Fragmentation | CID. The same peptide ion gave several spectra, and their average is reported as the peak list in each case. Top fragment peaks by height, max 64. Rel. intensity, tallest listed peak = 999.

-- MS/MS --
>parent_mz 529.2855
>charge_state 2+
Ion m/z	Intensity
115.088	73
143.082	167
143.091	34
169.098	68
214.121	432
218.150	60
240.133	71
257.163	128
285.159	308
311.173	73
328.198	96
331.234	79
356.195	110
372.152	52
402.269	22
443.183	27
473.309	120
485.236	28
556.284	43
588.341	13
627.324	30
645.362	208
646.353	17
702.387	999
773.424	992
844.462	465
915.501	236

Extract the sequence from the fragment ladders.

The 2+ precursor at m/z 529.2855 corresponds to a neutral mass of 1056.556 Da.

y series read C-terminus first; origin at water plus a proton (19.018):
y2 218.150: +199.132 = a gap that may be A + K (this step gives no order)
y3 331.234: +113.084 = L/I
y4 402.269: +71.035 = A
y5 473.309: +71.040 = A
y6 588.341: +115.032 = D
y7 645.362: +57.021 = G
y8 702.387: +57.025 = G
y9 773.424: +71.037 = A
y10 844.462: +71.038 = A
y11 915.501: +71.039 = A
Gap from the last y ion to MH+: 142.06 = maybe A + A

Stepping through the b ions from the N-terminus, beginning from a proton (1.007):
b2 143.082: +142.075 = maybe A + A
b3 214.121: +71.039 = A
b4 285.159: +71.038 = A
b5 356.195: +71.036 = A

Partial sequence: <gap 142.075>AAAGGDAAL<gap 199.132>. L stands for leucine or isoleucine, which have the same mass.

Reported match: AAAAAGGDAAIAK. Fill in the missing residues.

- AA: calculated 142.074, observed 142.075
- AK: calculated 199.132, observed 199.132
The whole peptide comes to 1056.556 Da, against 1056.556 measured.

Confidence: 99%
Fragment matches: 702.387 (y8), 773.424 (y9), 844.462 (y10), 214.121 (b3), 285.159 (b4), 915.501 (y11), 645.362 (y7), 143.082 (b2), 257.163 (a4), 473.309 (y5), 356.195 (b5), 328.198 (a5), 331.234 (y3), 115.088 (a2), 218.150 (y2), 402.269 (y4), 588.341 (y6)